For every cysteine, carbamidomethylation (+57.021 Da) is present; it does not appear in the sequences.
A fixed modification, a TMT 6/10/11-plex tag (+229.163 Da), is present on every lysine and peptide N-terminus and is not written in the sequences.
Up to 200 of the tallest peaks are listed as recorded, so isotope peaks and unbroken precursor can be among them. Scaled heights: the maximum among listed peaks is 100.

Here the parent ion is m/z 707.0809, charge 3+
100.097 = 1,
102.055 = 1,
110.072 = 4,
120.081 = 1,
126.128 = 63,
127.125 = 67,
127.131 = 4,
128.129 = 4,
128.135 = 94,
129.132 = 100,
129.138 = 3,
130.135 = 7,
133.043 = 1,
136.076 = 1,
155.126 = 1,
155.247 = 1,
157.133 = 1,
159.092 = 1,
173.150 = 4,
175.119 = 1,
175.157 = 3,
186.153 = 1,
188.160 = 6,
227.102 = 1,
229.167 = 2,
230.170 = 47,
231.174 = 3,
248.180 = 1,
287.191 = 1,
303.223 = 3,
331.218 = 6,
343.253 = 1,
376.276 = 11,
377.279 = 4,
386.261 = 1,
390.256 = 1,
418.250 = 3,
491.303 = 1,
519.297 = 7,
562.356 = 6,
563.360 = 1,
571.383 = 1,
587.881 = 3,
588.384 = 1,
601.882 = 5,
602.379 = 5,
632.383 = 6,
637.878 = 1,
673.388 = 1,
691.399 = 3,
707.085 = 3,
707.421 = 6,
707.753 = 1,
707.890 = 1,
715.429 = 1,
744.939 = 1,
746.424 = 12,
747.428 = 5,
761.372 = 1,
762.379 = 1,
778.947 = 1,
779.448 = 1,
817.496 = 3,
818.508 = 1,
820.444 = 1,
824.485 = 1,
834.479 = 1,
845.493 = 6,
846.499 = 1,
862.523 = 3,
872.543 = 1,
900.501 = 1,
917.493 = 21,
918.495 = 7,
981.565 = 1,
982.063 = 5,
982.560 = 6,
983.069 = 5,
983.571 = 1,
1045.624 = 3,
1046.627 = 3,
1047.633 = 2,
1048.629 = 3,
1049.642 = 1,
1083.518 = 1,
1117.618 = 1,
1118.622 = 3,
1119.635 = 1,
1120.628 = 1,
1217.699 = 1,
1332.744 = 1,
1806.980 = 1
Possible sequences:
1. TSTLNVKPEEWK (almost certain, 99%)
Chemical formula: C88[13C]12H162N19[15N]3O27 | Precursor mass error: -4.0 ppm | Explained intensity: 85% | Cleavages seen: 11 of 11 | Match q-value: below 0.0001 | Precursor neutral mass: 2118.221 Da
Explained peaks: imm(E) at 102.055; reporter at 126.128; reporter at 127.125; reporter at 127.131; reporter at 128.129; reporter at 128.135; reporter at 129.132; reporter at 129.138; reporter at 130.135; imm(W) at 159.092; int. PE at 227.102; whole tag at 230.170; whole tag+i at 231.174; a1 at 303.223; b1 at 331.218; y1 at 376.276; y1+i at 377.279; a2 at 390.256; b2 at 418.250; a3 at 491.303; b3 at 519.297; y2 at 562.356; y2+i at 563.360; b7²⁺ at 601.882; b7²⁺+i at 602.379; b4 at 632.383; y6²⁺ at 637.878; y3-H2O at 673.388; y3 at 691.399; parent³⁺ at 707.085; parent³⁺+i at 707.421; parent³⁺+2i at 707.753; b5 at 746.424; b5+i at 747.428; a6 at 817.496; y4 at 820.444; b6 at 845.493; b6+i at 846.499; y5 at 917.493; y5+i at 918.495

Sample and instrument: The sample analysed here came from Danio rerio. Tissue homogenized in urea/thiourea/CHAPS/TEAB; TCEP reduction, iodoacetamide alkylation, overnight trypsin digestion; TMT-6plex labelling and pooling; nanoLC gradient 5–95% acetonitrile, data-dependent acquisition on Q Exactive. The sample: material: testis; time: 21 days exposure. Digestion protease: trypsin. Mass spectrometer used: Q Exactive.